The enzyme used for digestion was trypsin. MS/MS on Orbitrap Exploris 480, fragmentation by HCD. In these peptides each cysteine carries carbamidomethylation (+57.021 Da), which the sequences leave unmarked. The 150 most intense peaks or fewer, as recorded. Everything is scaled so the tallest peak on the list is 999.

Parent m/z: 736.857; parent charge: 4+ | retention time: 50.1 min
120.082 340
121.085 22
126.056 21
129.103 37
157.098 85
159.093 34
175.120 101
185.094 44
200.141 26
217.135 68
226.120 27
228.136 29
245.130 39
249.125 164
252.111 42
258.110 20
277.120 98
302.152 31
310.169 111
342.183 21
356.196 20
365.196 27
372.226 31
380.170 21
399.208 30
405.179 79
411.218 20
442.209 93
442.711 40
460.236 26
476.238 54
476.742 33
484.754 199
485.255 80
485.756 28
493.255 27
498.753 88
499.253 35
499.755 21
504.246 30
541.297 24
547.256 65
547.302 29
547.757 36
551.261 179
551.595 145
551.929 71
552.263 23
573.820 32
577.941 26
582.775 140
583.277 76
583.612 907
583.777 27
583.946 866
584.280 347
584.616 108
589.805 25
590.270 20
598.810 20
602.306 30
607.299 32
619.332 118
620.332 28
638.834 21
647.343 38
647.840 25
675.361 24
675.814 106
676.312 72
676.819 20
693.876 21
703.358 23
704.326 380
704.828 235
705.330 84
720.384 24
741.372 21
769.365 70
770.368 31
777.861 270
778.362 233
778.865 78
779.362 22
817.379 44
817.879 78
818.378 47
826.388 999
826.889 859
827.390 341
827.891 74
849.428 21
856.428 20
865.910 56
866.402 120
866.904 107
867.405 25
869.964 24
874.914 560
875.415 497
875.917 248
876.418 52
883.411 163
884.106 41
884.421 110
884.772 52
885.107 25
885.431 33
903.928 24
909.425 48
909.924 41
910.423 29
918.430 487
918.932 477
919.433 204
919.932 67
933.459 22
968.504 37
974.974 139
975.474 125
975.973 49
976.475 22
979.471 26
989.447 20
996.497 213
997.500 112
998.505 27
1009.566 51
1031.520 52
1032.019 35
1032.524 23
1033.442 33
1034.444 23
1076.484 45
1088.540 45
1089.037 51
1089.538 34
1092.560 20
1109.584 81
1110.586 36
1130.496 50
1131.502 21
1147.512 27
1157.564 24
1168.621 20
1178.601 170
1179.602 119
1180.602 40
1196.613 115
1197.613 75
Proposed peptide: FEQVQHNLLSPPFGWASGSQDSNSRR (confident, 99%)
Mods: none; Formula: C128H190N40O41; Intensity explained: 92%; Cleavage: one end was not made by the enzyme; Stretches of unproven order: F1-E2, Q5-H6, S17-D21, S22-R25
Assignments: 120.08 is F immonium, 121.09 is F immonium isotope, 157.10 is internal-SP-CO, 159.09 is W immonium, 175.12 is y1, 185.09 is internal-SP, 200.14 is internal-QV-CO, 217.14 is internal-PF-CO, 228.14 is internal-QV, 245.13 is internal-PF, 249.13 is a2, 252.11 is internal-HN, 258.11 is internal-EQ, 277.12 is b2, 302.15 is internal-PFG, 310.17 is y5++, 342.18 is internal-PPF, 356.20 is internal-QVQ, 365.20 is internal-VQH, 380.17 is internal-QHN, 399.21 is internal-PPFG, 405.18 is b3, 442.21 is b7++, 442.71 is b7++ isotope, 493.26 is internal-QVQH, 498.75 is b8++, 499.25 is b8++ isotope, 499.76 is b8++ 2nd isotope, 504.25 is b4, 547.26 is y10++, 547.76 is y10++ isotope, 551.26 is y15+++, 551.60 is y15+++ isotope, 551.93 is y15+++ 2nd isotope, 552.26 is y15+++ 3rd isotope, 582.78 is y11++, 583.28 is y11++ isotope, 583.61 is y16+++, 583.78 is y11++ 2nd isotope, 583.95 is y16+++ isotope, 584.28 is y16+++ 2nd isotope, 584.62 is y16+++ 3rd isotope, 589.81 is b10-H2O++, 598.81 is b10++, 602.31 is y5-NH3, 619.33 is y5, 620.33 is y5 isotope, 647.34 is b11++, 647.84 is b11++ isotope, 675.81 is y12++, 676.31 is y12++ isotope, 676.82 is y12++ 2nd isotope, 704.33 is y13++, 704.83 is y13++ isotope, 705.33 is y13++ 2nd isotope, 741.37 is a6, 769.37 is b6, 770.37 is b6 isotope, 777.86 is y14++, 778.36 is y14++ isotope, 778.87 is y14++ 2nd isotope, 779.36 is y14++ 3rd isotope, 817.38 is y15-H2O++, 817.88 is y15-NH3++, 818.38 is y15-NH3++ isotope, 826.39 is y15++, 826.89 is y15++ isotope, 827.39 is y15++ 2nd isotope, 827.89 is y15++ 3rd isotope, 865.91 is y16-H2O++, 866.40 is y16-NH3++, 866.90 is y16-NH3++ isotope, 867.41 is y16-NH3++ 2nd isotope, 874.91 is y16++, 875.42 is y16++ isotope, 875.92 is y16++ 2nd isotope, 876.42 is y16++ 3rd isotope, 883.41 is b7, 884.42 is b7 isotope, 885.43 is b7 2nd isotope, 909.43 is y17-H2O++, 909.92 is y17-H2O++ isotope, 910.42 is y17-H2O++ 2nd isotope, 918.43 is y17++, 918.93 is y17++ isotope, 919.43 is y17++ 2nd isotope, 919.93 is y17++ 3rd isotope, 968.50 is a8, 974.97 is y18++, 975.47 is y18++ isotope, 975.97 is y18++ 2nd isotope, 976.48 is y18++ 3rd isotope, 979.47 is b8-NH3, 989.45 is y9-NH3, 996.50 is b8, 997.50 is b8 isotope, 998.51 is b8 2nd isotope, 1031.52 is y19++, 1032.02 is y19++ isotope, 1032.52 is y19++ 2nd isotope, 1076.48 is y10-NH3, 1088.54 is y20++, 1089.04 is y20++ isotope, 1089.54 is y20++ 2nd isotope, 1092.56 is b9-NH3, 1109.58 is b9, 1110.59 is b9 isotope, 1147.51 is y11-NH3, 1168.62 is a10, 1178.60 is b10-H2O, 1179.60 is b10-H2O isotope, 1180.60 is b10-H2O 2nd isotope, 1196.61 is b10, 1197.61 is b10 isotope